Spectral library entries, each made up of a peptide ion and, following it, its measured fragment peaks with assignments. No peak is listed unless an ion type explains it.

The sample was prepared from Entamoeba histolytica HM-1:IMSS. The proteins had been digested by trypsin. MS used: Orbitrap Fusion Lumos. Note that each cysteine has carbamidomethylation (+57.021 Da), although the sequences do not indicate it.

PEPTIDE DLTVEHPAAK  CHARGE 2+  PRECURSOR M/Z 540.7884
    129.102 ... 37 y1-H2O
    130.086 ... 12 y1-NH3
    147.113 ... 16 y1
    201.123 ... 100 a2
    218.150 ... 8 y2
    229.118 ... 25 b2
    235.118 ... 4 internal HP
    240.135 ... 10 internal PAA
    312.156 ... 11 b3-H2O
    330.165 ... 9 b3
    366.177 ... 3 internal VEH
    386.240 ... 34 y4
    417.729 ... 4 y8-H2O 2+
    426.733 ... 11 y8 2+
    467.224 ... 6 internal TVEH
    483.275 ... 4 y9 2+
    523.299 ... 12 y5
    634.335 ... 4 y6-H2O
    635.318 ... 5 y6-NH3
    652.341 ... 25 y6
    751.408 ... 25 y7
    852.457 ... 34 y8
Conf.: confident

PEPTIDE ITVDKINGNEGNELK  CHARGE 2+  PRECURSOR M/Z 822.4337
    173.128 ... 18 internal TV-CO
    187.144 ... 25 a2
    197.129 ... 18 b2-H2O
    201.124 ... 11 internal TV
    215.139 ... 43 b2
    244.093 ... 5 internal NE
    244.129 ... 35 internal DK
    260.198 ... 28 y2
    296.197 ... 22 b3-H2O
    316.150 ... 12 internal TVD
    343.197 ... 11 internal VDK
    389.241 ... 6 y3
    429.234 ... 26 b4
    456.283 ... 9 internal VDKI
    539.318 ... 6 b5-H2O
    557.330 ... 20 b5
    560.305 ... 21 y5
    608.321 ... 21 y11 2+
    628.322 ... 8 b12 2+
    652.403 ... 12 b6-H2O
    665.831 ... 25 y12 2+
    670.412 ... 45 b6
    689.344 ... 11 y6
    692.842 ... 6 b13 2+
    693.340 ... 7 b13 2+ M+1
    715.367 ... 21 y13 2+
    765.891 ... 30 y14 2+
    784.458 ... 12 b7
    803.391 ... 6 y7
    813.425 ... 16 precursor-H2O 2+
    813.922 ... 33 precursor-NH3 2+
    860.409 ... 33 y8
    957.423 ... 16 y9-NH3
    974.453 ... 100 y9
    1087.534 ... 70 y10
    1215.633 ... 17 y11
    1330.655 ... 35 y12
    1384.673 ... 12 b13
    1429.722 ... 10 y13
    1480.720 ... 7 b14-NH3
Conf.: confident

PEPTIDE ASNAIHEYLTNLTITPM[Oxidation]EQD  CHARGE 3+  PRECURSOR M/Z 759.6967
    187.144 ... 22 internal LT-CO
    197.129 ... 12 internal LT-H2O
    200.139 ... 12 internal NL-CO
    215.139 ... 22 internal LT
    216.098 ... 20 internal TN
    228.134 ... 9 internal NL
    244.093 ... 23 y2-H2O
    245.077 ... 25 y2-NH3
    245.096 ... 70 internal PM[Oxidation]
    262.104 ... 16 y2
    273.119 ... 9 b3
    277.085 ... 9 internal M[Oxidation]E
    311.171 ... 15 internal LTN-H2O
    329.182 ... 9 internal LTN
    344.157 ... 15 b4
    346.142 ... 9 internal TPM[Oxidation]
    374.139 ... 46 internal PM[Oxidation]E
    475.187 ... 17 internal TPM[Oxidation]E
    502.196 ... 32 internal PM[Oxidation]EQ
    541.767 ... 9 b10-H2O 2+
    571.235 ... 28 y5-CH4SO
    594.299 ... 19 b6
    598.786 ... 8 b11-H2O 2+
    599.283 ... 10 b11-NH3 2+
    607.790 ... 8 b11 2+
    617.224 ... 13 y5-H2O
    618.208 ... 18 y5-NH3
    635.233 ... 100 y5
    664.337 ... 12 b12 2+
    672.282 ... 16 y6-CH4SO
    705.853 ... 10 b13-H2O 2+
    706.346 ... 11 b13-NH3 2+
    723.341 ... 32 b7
    736.281 ... 29 y6
    813.417 ... 10 b15-NH3 2+
    886.404 ... 54 b8
    999.485 ... 50 b9
    1082.526 ... 33 b10-H2O
    1100.535 ... 21 b10
    1196.568 ... 12 b11-H2O
    1214.579 ... 40 b11
    1327.672 ... 12 b12
    1410.706 ... 13 b13-H2O
Conf.: confident

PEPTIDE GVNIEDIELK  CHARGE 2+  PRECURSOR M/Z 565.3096
    129.102 ... 100 a2
    130.086 ... 10 y1-NH3
    147.113 ... 19 y1
    157.097 ... 25 b2
    200.139 ... 26 internal NI-CO
    215.139 ... 5 internal IE-CO
    228.134 ... 8 internal NI
    243.134 ... 6 internal IE
    245.077 ... 3 internal ED
    260.197 ... 16 y2
    271.140 ... 21 b3
    340.150 ... 3 internal IED-H2O
    357.177 ... 3 internal NIE
    358.160 ... 9 internal IED
    371.229 ... 8 y3-H2O
    389.240 ... 9 y3
    472.203 ... 4 internal NIED
    487.203 ... 9 internal EDIE
    502.324 ... 11 y4
    617.350 ... 14 y5
    728.382 ... 7 y6-H2O
    746.392 ... 38 y6
    859.476 ... 13 y7
    956.496 ... 7 y8-NH3
    973.520 ... 22 y8
Conf.: confident